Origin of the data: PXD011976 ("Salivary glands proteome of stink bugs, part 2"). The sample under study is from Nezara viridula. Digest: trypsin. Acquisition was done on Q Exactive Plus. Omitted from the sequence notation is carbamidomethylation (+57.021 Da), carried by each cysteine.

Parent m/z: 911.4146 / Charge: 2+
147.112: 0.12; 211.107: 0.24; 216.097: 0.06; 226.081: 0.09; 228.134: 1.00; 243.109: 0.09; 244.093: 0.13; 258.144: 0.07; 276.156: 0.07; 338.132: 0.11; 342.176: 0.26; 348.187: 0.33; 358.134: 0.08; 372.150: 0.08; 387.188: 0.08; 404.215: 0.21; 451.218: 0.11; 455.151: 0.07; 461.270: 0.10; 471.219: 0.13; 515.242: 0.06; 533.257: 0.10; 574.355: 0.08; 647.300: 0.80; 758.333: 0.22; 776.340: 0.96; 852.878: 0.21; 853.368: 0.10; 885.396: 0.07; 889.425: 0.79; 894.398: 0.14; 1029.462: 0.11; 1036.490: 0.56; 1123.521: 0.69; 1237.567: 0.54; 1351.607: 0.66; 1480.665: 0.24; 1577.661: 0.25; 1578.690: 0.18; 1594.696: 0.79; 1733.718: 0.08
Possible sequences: {"VQNENNSFIENEQEK": 0.99}
Formula: C75H116N22O31
Theoretical neutral mass: 1820.8177 Da
Mass error: -1.7 ppm
Share of listed intensity explained: 89%
Backbone bonds with an ion: 13 of 14
Protein's organism: Nezara viridula
Measured neutral mass: 1820.815 Da
Peak labels:
147.11  y1
211.11  b2-NH3
216.10  int. NE-CO
226.08  int. NE-H2O
228.13  b2
243.11  int. QN
244.09  int. NE
258.14  y2-H2O
276.16  y2
342.18  b3
358.13  int. NEN
372.15  int. QNE
387.19  y3-NH3
404.22  y3
471.22  b4
515.24  y4-H2O
533.26  y4
647.30  y5
758.33  y6-H2O
776.34  y6
852.88  y14-H2O^2+
853.37  y14-NH3^2+
889.43  y7
1029.46  b9-NH3
1036.49  y8
1123.52  y9
1237.57  y10
1351.61  y11
1480.67  y12
1577.66  y13-NH3
1594.70  y13